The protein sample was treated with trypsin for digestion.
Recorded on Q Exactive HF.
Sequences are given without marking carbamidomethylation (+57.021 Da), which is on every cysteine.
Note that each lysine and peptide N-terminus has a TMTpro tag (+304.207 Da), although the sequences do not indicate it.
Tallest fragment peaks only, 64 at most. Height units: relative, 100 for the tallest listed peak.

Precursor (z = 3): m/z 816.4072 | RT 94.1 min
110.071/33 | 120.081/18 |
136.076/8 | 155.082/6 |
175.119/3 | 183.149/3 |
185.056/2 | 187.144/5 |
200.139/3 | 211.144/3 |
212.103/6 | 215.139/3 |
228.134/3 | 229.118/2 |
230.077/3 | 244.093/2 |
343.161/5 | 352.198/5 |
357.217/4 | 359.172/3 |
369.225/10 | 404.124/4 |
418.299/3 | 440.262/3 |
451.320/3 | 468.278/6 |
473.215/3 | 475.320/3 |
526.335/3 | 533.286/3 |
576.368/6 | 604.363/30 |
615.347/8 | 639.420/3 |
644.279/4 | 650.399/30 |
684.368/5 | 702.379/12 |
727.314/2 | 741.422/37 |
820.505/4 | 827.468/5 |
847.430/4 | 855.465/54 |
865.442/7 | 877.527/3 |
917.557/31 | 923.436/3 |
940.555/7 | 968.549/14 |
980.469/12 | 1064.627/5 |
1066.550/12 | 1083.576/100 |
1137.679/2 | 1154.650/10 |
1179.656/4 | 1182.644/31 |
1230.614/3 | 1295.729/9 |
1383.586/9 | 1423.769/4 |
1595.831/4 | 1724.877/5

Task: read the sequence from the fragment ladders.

The 3+ precursor at m/z 816.4072 corresponds to a neutral mass of 2446.200 Da.

Series: y; read from: C-terminus; start: water plus a proton (19.018):
y1 175.119: +156.101 = R
y3 369.225: +194.106 = perhaps P + P
y4 440.262: +71.037 = A
y6 650.399: +210.137 = possibly L/I + P
y8 820.505: +170.106 = possibly A + V, or G + L/I
y9 917.557: +97.052 = P
y10 1064.627: +147.070 = F
y11 1179.656: +115.029 = D
Taking the last y ion from MH+ leaves 1267.55 = an unread stretch

The b series goes from the N-terminus, and its starting value is a proton (1.007):
b1 468.278: +467.271 = Y with the terminal +304.21
b2 615.347: +147.069 = F
b3 702.379: +87.032 = S
b4 865.442: +163.063 = Y
b5 980.469: +115.027 = D
b ion 1383.586: +403.117 = an unread stretch

The complement of y 1179.656 lies 288.09 from b 980.469: possibly C(+57.02) + Q

These singly charged ions give only part of the sequence: YFSYD(288.09 Da)DFP(170.106 Da)(210.137 Da)A(194.106 Da)R.

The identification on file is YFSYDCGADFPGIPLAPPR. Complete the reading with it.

288.09 = C[Carbamidomethyl]GA (calculated 288.089)
170.106 = GI (calculated 170.106)
210.137 = PL (calculated 210.137)
194.106 = PP (calculated 194.106)
Calculated mass 2446.195 Da; observed 2446.200 Da.

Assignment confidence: very strong
Fragment assignments: 175.119 -> y1, 369.225 -> y3, 440.262 -> y4, 650.399 -> y6, 820.505 -> y8, 917.557 -> y9, 1064.627 -> y10, 1179.656 -> y11, 468.278 -> b1, 615.347 -> b2, 702.379 -> b3, 865.442 -> b4, 980.469 -> b5, 1383.586 -> b9, 352.198 -> y3-NH3, 684.368 -> b3-H2O, 847.430 -> b4-H2O, 244.093 -> GAD internal, 404.124 -> DCGA internal, 120.081 -> F immonium, 136.076 -> Y immonium